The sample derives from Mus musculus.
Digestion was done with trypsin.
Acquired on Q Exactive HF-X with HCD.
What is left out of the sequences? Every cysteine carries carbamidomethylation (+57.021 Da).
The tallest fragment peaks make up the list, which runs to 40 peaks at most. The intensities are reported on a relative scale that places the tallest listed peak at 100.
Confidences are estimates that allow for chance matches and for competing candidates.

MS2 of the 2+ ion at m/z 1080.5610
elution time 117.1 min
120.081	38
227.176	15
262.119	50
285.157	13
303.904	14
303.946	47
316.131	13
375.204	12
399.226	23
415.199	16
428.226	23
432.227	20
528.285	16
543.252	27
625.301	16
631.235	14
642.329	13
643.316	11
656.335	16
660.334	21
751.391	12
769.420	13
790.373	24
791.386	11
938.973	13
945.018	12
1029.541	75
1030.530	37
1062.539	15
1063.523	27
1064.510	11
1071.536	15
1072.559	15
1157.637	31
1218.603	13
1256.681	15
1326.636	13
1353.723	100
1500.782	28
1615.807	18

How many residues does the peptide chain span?
It has 19 residues.

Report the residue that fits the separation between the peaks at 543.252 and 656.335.
The peaks are 113.083 apart, matching leucine or isoleucine (L/I) with residue mass 113.084.

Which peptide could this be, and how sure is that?
FNLGLDFPNLPYLIDGSHK
Estimated probability: 0.99

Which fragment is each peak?
428.226 is y4; 543.252 is y5; 656.335 is y6; 769.420 is y7; 1029.541 is y9; 1256.681 is y11; 1353.723 is y12; 1500.782 is y13; 1615.807 is y14; 262.119 is b2; 375.204 is b3; 432.227 is b4; 660.334 is b6; 415.199 is b4-NH3; 528.285 is b5-NH3; 642.329 is b6-H2O; 643.316 is b6-NH3; 790.373 is b7-NH3; 227.176 is internal-LI; 285.157 is internal-NLG; 399.226 is internal-LGLD; 120.081 is imm. F

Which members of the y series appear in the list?
y4, y5, y6, y7, y9, y11, y12, y13 and y14.

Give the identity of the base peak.
For m/z 1353.723, the assignment is y12: the last 12 residues (PNLPYLIDGSHK), charge 1+.

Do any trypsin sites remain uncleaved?
No, none.